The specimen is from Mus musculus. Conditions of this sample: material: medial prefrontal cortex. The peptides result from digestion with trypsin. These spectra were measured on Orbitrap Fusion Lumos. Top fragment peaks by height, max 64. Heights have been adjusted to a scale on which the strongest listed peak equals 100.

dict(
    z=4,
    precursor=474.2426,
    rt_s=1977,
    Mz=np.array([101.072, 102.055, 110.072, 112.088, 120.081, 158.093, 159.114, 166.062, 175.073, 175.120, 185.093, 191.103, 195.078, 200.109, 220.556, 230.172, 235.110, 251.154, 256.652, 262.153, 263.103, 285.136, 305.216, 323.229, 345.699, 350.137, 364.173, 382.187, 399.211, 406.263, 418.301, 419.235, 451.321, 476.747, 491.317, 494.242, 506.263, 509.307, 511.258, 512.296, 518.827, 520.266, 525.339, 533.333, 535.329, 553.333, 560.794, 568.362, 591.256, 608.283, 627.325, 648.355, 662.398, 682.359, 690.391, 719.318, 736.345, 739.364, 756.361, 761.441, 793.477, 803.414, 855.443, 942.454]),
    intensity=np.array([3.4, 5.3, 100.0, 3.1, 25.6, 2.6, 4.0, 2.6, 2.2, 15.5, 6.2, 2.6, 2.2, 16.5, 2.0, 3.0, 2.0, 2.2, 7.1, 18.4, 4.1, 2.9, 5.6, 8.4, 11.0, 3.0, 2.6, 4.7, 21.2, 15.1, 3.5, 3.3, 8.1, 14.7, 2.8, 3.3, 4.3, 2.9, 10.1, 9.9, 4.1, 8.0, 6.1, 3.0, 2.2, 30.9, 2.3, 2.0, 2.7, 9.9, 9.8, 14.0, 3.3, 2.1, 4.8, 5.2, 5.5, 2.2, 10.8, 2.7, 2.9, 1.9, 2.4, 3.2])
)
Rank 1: [TMTpro]-TFHFDSVEDIHSR
Certainty: 0.99
Modifications: a TMTpro tag on the N-terminus; Source protein: Leukocyte elastase inhibitor A (Serpinb1a, Q9D154); Protein's organism: Mus musculus; Precursor neutral mass: 1892.941 Da; Residues whose order the peaks leave open: none
Ions assigned:
110.072  immonium H
553.333  b2
120.081  immonium F
399.211  y3
262.153  y2
200.109  y3 2+
175.120  y1
406.263  b1
476.747  b5 2+
345.699  b3 2+
756.361  y6
511.258  b6-H2O 2+
512.296  y4
627.325  y5
520.266  b6 2+
256.652  y4 2+
525.339  a2
305.216  tag ion
736.345  y12-NH3 2+
102.055  immonium E
690.391  b3
382.187  y3-NH3
263.103  int FD
662.398  a3
419.235  b4 2+
112.088  immonium R-NH3
350.137  int FDS
285.136  int FH
158.093  y1-NH3
191.103  y3-H2O 2+
855.443  y7
560.794  b7-H2O 2+
739.364  b10-H2O 2+
251.154  int IH
535.329  b2-H2O
235.110  int FD-CO